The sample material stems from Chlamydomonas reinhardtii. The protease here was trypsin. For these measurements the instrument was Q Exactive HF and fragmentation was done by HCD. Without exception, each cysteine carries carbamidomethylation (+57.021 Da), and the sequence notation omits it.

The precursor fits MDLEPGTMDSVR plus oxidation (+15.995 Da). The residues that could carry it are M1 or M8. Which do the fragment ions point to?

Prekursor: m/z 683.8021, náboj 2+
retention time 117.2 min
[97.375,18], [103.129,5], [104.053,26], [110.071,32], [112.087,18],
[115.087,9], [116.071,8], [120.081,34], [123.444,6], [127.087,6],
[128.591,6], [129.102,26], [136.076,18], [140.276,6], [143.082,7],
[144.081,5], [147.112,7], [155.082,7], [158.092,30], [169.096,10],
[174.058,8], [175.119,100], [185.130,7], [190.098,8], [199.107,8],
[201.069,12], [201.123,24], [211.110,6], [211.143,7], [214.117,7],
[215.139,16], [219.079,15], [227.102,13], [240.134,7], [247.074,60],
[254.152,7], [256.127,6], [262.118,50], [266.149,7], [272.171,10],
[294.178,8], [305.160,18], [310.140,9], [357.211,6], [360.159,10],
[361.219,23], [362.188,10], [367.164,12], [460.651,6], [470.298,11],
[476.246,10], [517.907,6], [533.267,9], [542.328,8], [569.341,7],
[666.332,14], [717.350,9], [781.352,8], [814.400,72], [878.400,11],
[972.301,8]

Answer: M8 (MDLEPGTM[Oxidation]DSVR). For b2 at 247.074, b3 at 360.159 and y8 at 878.400, M8 gives a match and placement on M1 gives none.

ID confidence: 0.99
Assignments: y1 = 175.12, y8-CH4SO = 814.40, b2 = 247.07, y1-NH3 = 158.09, imm(M) = 104.05, y3 = 361.22, imm(R-NH3) = 112.09, a2 = 219.08, y8 = 878.40, b3 = 360.16, y4 = 476.25, y7-CH4SO = 717.35, y7 = 781.35, PGT internal = 256.13